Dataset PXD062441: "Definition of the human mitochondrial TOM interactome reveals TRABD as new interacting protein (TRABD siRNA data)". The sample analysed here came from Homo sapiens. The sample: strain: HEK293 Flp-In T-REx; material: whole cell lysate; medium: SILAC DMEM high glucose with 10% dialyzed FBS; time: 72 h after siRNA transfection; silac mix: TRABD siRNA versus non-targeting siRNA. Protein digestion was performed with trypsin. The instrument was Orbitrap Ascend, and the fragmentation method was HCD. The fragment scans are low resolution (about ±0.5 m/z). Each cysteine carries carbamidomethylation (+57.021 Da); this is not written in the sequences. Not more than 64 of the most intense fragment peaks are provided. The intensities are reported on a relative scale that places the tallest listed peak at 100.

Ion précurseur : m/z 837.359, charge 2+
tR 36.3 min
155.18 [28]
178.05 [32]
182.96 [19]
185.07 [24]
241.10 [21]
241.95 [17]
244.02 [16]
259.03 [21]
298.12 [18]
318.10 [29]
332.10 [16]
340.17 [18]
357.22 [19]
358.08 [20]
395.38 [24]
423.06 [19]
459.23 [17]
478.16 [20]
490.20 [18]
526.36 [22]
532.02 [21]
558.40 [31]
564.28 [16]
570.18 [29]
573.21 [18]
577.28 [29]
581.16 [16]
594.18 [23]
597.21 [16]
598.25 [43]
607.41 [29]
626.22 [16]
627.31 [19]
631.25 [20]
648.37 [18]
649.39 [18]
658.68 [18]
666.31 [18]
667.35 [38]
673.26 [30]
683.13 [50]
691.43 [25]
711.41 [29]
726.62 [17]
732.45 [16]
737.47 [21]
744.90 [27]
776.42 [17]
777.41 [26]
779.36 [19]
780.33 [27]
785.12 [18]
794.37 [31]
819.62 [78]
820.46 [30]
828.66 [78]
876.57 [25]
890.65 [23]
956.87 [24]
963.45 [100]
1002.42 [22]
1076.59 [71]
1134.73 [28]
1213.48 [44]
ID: NACDHLSGFNVCNR(+10.01) 99%
Molecular formula: C60[13C]6H102N20[15N]4O23S2 | Calculated mass: 1672.7074 Da | Share of listed intensity explained: 43% | Cleavages seen: 10 of 13 | From protein: Splicing factor 3B subunit 6 (SF3B6, Q9Y3B4) | Protein's organism: Homo sapiens | Measured neutral mass: 1672.703 Da | Order not shown by the fragments: N1-A2, C3-D4, C12-N13
Marked peaks: 185.07 (y1), 318.10 (a3), 459.23 (y3), 558.40 (y4), 570.18 (a5), 581.16 (b5-17), 598.25 (b5), 607.41 (y10(2+)), 711.41 (b6), 744.90 (y12(2+)), 780.33 (b7-18 or y13(2+)), 819.62 (y6), 820.46 (y6 13C), 828.66 (prec-18(2+)), 876.57 (y7), 963.45 (y8), 1002.42 (b9), 1076.59 (y9), 1213.48 (y10)